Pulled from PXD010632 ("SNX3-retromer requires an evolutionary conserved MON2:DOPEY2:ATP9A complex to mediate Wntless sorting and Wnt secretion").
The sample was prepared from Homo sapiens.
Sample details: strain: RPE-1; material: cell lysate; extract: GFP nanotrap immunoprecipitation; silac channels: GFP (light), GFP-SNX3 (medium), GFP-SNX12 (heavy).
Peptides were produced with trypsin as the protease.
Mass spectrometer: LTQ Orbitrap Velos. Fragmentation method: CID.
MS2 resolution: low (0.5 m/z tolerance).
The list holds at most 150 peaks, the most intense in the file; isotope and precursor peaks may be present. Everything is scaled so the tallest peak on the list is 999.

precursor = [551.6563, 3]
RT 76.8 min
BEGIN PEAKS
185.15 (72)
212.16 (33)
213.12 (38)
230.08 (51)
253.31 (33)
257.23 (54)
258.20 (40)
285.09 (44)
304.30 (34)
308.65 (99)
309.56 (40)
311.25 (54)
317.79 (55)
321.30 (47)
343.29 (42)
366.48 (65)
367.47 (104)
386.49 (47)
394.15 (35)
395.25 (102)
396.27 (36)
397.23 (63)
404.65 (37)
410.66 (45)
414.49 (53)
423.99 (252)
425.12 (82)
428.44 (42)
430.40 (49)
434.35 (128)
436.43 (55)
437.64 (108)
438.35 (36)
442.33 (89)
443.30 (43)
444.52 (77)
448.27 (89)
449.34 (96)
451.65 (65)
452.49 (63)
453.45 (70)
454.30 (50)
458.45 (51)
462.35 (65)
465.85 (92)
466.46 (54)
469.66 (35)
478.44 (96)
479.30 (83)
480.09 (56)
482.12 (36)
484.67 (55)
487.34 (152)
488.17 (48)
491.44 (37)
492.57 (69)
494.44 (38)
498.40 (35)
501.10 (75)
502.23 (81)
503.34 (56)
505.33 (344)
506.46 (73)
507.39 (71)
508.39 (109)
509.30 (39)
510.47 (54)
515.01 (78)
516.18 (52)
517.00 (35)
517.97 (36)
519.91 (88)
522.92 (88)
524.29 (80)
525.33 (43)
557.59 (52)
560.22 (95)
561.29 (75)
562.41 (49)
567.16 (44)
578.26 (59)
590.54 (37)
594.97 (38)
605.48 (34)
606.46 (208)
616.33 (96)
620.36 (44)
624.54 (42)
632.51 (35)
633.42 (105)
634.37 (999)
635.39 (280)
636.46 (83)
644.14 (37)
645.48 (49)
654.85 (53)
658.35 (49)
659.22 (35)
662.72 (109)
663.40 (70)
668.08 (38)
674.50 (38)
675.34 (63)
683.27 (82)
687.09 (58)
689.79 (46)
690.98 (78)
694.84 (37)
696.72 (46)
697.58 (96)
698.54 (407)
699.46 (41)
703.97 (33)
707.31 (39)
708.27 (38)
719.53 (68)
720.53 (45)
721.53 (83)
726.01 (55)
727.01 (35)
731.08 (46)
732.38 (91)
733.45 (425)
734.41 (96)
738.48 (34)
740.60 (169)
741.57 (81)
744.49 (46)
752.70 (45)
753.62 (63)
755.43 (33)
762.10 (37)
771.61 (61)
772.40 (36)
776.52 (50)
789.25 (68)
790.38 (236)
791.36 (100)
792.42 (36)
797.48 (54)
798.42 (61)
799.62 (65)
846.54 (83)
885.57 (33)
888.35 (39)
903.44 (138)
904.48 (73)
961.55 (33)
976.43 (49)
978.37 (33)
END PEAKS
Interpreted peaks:
mz,ion
185.15,y1+
434.35,y3+
505.33,y4+
634.37,y5+
733.45,y6+
367.47,y6++
846.54,y7+
423.99,y7++
961.55,y8+
606.46,y10++
698.54,y12++
578.26,b5+
487.34,y4-H2O+
616.33,y5-H2O+
560.22,b5-H2O+
395.25,b7-H2O++
442.33,b4+ or y11+++
488.17,y4-H2O+ isotope
506.46,y4+ isotope
635.39,y5+ isotope
734.41,y6+ isotope
Hits:
  QEALK[+8.0142]NDLVEALK[+8.0142]R[+10.0083] 0.99
Modified residues: a heavy SILAC label on K5, a heavy SILAC label on K13 and a heavy SILAC label on R14
Calculated monoisotopic mass: 1651.9467 Da
Precursor mass error: +0.2 ppm
Intensity explained: 35%
Bond coverage: 10 of 13
Stretches of unproven order: Q1-E2, A3-L4, L12-K13